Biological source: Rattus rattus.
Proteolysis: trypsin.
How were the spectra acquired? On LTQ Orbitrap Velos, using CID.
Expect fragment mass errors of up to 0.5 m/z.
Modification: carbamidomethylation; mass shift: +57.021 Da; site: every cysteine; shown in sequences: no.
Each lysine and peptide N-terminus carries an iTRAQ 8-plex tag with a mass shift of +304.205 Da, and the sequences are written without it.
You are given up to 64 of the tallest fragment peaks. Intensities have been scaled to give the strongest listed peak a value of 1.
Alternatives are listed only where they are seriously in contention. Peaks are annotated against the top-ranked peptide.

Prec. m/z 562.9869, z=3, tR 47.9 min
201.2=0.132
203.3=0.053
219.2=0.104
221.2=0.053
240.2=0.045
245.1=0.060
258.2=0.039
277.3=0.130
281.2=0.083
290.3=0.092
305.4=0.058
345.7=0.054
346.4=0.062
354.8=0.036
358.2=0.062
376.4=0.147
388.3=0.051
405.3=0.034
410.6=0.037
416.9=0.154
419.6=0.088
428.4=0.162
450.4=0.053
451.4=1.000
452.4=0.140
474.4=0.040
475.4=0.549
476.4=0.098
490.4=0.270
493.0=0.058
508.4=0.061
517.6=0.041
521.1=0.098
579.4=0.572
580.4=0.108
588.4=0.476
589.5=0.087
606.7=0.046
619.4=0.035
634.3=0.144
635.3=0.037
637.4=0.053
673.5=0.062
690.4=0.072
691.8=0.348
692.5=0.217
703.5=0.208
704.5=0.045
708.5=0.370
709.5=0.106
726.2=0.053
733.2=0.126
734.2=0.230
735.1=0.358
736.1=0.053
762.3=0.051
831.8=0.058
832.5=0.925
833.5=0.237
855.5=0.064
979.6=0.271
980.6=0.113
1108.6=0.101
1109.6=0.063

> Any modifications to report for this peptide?
None.

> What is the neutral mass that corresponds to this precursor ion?
1685.939 Da = 3 × (m/z − 1.00728).

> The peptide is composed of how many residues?
9 residues.

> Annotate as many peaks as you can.
451.4 y1
579.4 y2
290.3 y2(2+)
708.5 y3
354.8 y3(2+)
855.5 y4
428.4 y4(2+)
493.0 y5(2+)
376.4 b1
475.4 b2
588.4 b3
703.5 b4
832.5 b5
416.9 b5(2+)
979.6 b6
490.4 b6(2+)
1108.6 b7
690.4 y3-H2O
452.4 y1 iso1
476.4 b2 iso1
580.4 y2 iso1
589.5 b3 iso1
704.5 b4 iso1
709.5 y3 iso1
833.5 b5 iso1
980.6 b6 iso1
1109.6 b7 iso1

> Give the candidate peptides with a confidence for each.
AVIDEFEQK (prob. 99%)

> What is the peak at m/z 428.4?
m/z 428.4 is assigned as y4(2+), that is, the last 4 residues (FEQK), charge 2+.